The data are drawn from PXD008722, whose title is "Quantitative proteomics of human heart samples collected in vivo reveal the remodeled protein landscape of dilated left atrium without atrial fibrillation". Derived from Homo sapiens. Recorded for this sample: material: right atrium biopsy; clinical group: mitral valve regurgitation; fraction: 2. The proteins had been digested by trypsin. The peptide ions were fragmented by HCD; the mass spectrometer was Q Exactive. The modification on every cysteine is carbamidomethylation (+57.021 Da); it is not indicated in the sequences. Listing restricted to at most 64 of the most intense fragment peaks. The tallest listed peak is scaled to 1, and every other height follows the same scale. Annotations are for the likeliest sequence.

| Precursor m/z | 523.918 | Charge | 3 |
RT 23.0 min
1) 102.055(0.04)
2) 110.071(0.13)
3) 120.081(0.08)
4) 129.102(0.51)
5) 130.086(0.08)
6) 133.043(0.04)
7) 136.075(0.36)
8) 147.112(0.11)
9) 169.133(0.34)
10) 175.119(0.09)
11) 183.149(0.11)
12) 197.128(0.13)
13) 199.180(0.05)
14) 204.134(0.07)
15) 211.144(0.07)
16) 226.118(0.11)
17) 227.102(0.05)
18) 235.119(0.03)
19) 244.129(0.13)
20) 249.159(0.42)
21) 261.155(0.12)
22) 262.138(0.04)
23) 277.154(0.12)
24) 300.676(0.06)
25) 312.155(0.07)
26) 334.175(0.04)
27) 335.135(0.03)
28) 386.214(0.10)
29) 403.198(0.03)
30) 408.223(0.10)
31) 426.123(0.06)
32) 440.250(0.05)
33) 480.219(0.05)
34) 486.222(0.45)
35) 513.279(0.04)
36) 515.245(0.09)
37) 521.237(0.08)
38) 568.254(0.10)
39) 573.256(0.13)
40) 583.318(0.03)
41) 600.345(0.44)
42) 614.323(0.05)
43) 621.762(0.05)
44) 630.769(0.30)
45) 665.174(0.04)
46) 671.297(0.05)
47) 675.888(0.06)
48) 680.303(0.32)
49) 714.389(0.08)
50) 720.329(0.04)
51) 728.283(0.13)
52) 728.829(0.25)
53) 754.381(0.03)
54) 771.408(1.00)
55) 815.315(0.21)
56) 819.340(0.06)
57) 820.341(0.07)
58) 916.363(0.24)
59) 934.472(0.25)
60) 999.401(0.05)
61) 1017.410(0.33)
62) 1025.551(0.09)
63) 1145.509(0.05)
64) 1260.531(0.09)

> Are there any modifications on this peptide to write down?
Negative.

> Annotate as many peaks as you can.
147.112 is y1 | 204.134 is y2 | 261.155 is y3 | 408.223 is y4 | 568.254 is y5 | 728.283 is y6 | 815.315 is y7 | 916.363 is y8 | 1017.410 is y9 | 1145.509 is y10 | 573.256 is y10(2+) | 1260.531 is y11 | 630.769 is y11(2+) | 680.303 is y12(2+) | 728.829 is y13(2+) | 486.222 is y13(3+) | 211.144 is b2 | 129.102 is y1-H2O | 130.086 is y1-NH3 | 244.129 is y3-NH3 | 999.401 is y9-H2O | 621.762 is y11-H2O(2+) | 671.297 is y12-H2O(2+) | 183.149 is a2 | 312.155 is internal PVD | 440.250 is internal PVDK | 120.081 is Imm-F | 133.043 is Imm-C(cam)

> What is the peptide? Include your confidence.
LPVDKTTSCCFGGK
Confidence in the match: almost certain
Other contenders: n/a